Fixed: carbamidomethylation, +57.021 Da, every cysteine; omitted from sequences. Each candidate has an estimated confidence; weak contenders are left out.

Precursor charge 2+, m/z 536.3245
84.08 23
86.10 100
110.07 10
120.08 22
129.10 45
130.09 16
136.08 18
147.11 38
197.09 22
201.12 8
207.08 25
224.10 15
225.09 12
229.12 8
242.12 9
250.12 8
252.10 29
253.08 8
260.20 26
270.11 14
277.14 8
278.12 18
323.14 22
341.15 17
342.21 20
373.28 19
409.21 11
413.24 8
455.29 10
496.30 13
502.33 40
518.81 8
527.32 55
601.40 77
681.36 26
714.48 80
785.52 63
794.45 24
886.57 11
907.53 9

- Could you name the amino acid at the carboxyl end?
  It is lysine (K).

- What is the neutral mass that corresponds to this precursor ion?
  First m/z − 1.00728, then × 2: 1070.634 Da.

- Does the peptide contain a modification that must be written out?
  Yes, record deamidation on N2.

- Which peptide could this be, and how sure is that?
  IN(deam)LLDELLK (prob. 90%)

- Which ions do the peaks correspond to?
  [(84.08, "imm(K-NH3)"), (86.10, "imm(L/I)"), (129.10, "y1-H2O"), (130.09, "y1-NH3"), (147.11, "y1"), (201.12, "a2"), (229.12, "b2"), (260.20, "y2"), (342.21, "b3"), (373.28, "y3"), (455.29, "b4"), (502.33, "y4")]

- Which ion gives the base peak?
  m/z 86.10 is identified as imm(L/I), representing the immonium ion of leucine or isoleucine.

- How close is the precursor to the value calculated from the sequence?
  +11.3 ppm, based on a calculated m/z of 536.3184.